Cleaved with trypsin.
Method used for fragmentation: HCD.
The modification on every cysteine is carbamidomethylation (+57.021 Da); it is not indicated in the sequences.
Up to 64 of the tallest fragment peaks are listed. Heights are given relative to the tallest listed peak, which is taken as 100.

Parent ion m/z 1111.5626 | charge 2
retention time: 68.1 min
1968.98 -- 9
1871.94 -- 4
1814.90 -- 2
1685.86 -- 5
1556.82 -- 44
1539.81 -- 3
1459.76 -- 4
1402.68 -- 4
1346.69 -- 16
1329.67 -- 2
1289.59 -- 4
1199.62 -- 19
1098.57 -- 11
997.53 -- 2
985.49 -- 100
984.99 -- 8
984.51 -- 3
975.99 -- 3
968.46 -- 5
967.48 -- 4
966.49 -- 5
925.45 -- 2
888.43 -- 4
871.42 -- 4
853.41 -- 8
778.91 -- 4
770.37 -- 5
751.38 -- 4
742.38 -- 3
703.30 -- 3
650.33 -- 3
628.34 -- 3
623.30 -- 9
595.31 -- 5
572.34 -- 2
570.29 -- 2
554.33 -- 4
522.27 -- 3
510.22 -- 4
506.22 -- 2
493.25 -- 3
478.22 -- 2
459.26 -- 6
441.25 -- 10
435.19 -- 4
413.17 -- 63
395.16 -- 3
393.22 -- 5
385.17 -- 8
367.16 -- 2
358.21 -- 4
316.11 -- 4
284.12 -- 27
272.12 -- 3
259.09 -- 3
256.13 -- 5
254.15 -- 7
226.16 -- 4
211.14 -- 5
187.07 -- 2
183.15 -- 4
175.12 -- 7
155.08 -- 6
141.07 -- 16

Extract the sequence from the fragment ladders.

The uncharged mass of the precursor at m/z 1111.5626 (2+) is 2221.111 Da.

From a start of water plus a proton (19.018), the y ions read from the C-terminal end:
y1 175.12: +156.10 = R
y3 393.22: +218.10 = a gap that may be A + F (this step gives no order)
y4 522.27: +129.05 = E
y5 650.33: +128.06 = Q
y6 751.38: +101.05 = T
y7 888.43: +137.05 = H
y8 985.49: +97.06 = P
y9 1098.57: +113.08 = L/I
y10 1199.62: +101.05 = T
y11 1346.69: +147.07 = F
y12 1459.76: +113.07 = L/I
y13 1556.82: +97.06 = P
y14 1685.86: +129.04 = E
y15 1814.90: +129.04 = E
y16 1871.94: +57.04 = G
y17 1968.98: +97.04 = P
Delta mass, final y ion to intact peptide (MH+): 253.14 = a gap that may be P + R (this step gives no order)

b series read N-terminus first; origin at a proton (1.007):
b1 141.07: +140.06 = P with the terminal +43.01
b2 254.15: +113.08 = L/I

These singly charged ions give only part of the sequence: [Carbamyl]-PLPGEEPLFTLPHTQE<gap 218.10>R. L stands for leucine or isoleucine, which have the same mass.

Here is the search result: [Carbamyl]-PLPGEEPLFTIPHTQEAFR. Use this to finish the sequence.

AF accounts for the 218.10 gap (calc. 218.106).
The peptide's calculated mass is 2221.117 Da.

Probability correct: 99%
Ions assigned: y_1 at 175.12, y_3 at 393.22, y_4 at 522.27, y_5 at 650.33, y_6 at 751.38, y_7 at 888.43, y_8 at 985.49, y_9 at 1098.57, y_10 at 1199.62, y_11 at 1346.69, y_12 at 1459.76, y_13 at 1556.82, y_13 2+ at 778.91, y_14 at 1685.86, y_15 at 1814.90, y_16 at 1871.94, y_17 at 1968.98, y_17 2+ at 984.99, b_1 at 141.07, b_2 at 254.15, y_8-H2O at 967.48, y_8-NH3 at 968.46, y_11-NH3 at 1329.67, y_13-NH3 at 1539.81, y_17-H2O 2+ at 975.99, a_2 at 226.16, internal PG at 155.08, internal LP-CO at 183.15, internal GE at 187.07, internal LP at 211.14, internal EE at 259.09, internal PGE at 284.12, internal GEE at 316.11, internal PLF at 358.21, internal PGEE at 413.17, internal PLFT at 459.26, internal PGEEP at 510.22, internal PLFTI at 572.34, internal PGEEPL at 623.30